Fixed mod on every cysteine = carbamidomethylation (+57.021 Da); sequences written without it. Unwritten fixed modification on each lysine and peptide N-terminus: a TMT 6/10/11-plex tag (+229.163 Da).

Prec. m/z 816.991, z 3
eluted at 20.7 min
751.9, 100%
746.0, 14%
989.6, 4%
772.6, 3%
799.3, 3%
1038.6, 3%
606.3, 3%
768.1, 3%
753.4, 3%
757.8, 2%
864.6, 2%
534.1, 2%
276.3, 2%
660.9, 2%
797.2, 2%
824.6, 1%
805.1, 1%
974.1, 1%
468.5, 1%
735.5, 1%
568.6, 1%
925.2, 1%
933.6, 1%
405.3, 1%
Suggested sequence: NFDEES[+79.9663]NAS[+79.9663]MSTARDETR, probability 70%; or NFDEES[+79.9663]NASMS[+79.9663]TARDETR, probability 10%
The fragments leave the site open.
Neutral mass: 2447.951 Da
What each peak is, assuming the first: y2 at 276.3, y3 at 405.3, y9++ at 534.1, b3 at 606.3, b4 at 735.5, b11-H3PO4++ at 751.9, b10++ at 757.8, b5 at 864.6, b16-H3PO4++ at 1038.6

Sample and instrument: Sample: Homo sapiens. The study asks which protein expression and phosphorylation changes follow microtubule depolymerization by vincristine in G1-phase primary acute lymphoblastic leukemia cells. Elutriated G1 cells were treated with vehicle or vincristine for 12 h, with or without palbociclib pretreatment to block death induction, in biological triplicate and measured by TMT-multiplexed phosphoproteomics and total proteomics. Digestion protease: trypsin. MS used: Orbitrap Fusion Lumos. Expect fragment mass errors of up to 0.5 m/z.